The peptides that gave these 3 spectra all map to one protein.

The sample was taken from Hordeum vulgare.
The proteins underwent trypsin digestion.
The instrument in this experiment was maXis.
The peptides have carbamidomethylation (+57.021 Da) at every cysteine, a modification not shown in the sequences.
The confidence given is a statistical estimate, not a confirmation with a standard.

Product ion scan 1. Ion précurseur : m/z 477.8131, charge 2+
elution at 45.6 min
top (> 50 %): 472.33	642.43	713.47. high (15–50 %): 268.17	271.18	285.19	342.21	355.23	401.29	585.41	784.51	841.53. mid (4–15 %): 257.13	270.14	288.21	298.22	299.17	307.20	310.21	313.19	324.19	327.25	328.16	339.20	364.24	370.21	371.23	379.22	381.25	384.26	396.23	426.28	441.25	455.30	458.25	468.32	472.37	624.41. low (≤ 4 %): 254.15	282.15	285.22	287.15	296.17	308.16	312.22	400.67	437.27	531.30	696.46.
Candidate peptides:
1. LGAAGLALLR [99%]
Assigned peaks:
ion	m/z
internal GAAG	257.13
y2-17	271.18
a4	285.19
y2	288.21
internal LAL	298.22
b4	313.19
a5	342.21
b5	370.21
y3-17	384.26
y3	401.29
y4-17	455.30
y4	472.33
y5	585.41
y6	642.43
y7	713.47
y8	784.51
y9	841.53

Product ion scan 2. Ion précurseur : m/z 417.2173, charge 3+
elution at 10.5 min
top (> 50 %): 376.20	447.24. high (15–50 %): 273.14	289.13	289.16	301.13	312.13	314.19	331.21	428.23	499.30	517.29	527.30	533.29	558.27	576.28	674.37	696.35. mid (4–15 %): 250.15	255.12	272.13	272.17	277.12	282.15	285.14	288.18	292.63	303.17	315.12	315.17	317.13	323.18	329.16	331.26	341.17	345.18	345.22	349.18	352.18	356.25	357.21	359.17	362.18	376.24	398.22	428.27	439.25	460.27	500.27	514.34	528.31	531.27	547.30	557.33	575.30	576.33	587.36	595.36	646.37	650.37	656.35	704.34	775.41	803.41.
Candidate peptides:
1. VGRDVFEASGGR [99%]
Assigned peaks:
ion	m/z
y3	289.16
internal GRD	329.16
y4-17	359.17
y7^2	362.18
y4	376.20
b4	428.23
y5	447.24
a5	499.30
b5	527.30
y6-18	558.27
y6	576.28
a6	646.37
b6	674.37
a7	775.41
b7	803.41

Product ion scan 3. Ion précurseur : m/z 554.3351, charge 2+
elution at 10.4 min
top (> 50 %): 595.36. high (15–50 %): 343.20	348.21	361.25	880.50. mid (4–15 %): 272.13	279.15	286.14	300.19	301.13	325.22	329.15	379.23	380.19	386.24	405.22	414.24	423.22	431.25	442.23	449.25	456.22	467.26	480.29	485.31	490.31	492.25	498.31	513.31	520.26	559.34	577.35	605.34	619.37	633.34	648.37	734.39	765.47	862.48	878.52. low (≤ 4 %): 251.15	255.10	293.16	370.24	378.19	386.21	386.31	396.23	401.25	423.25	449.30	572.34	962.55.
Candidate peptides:
1. VKDGIPHLTK [99%]
Assigned peaks:
ion	m/z
internal HL	251.15
internal DGI	286.14
b3	343.20
internal IPH	348.21
y3	361.25
internal KDGI	414.24
internal PHLT	449.25
a5	485.31
y4	498.31
b5	513.31
y5-18	577.35
y5	595.36
y7	765.47
y8-18	862.48
y8	880.50

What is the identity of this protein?
D-3-phosphoglycerate dehydrogenase (LOC123428120, F2D807).

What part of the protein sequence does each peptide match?
LGAAGLALLR (84-93), VGRDVFEASGGR (127-138), VKDGIPHLTK (522-531).

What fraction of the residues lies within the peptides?
The peptides cover 32 of the 617 residues, i.e. 5%.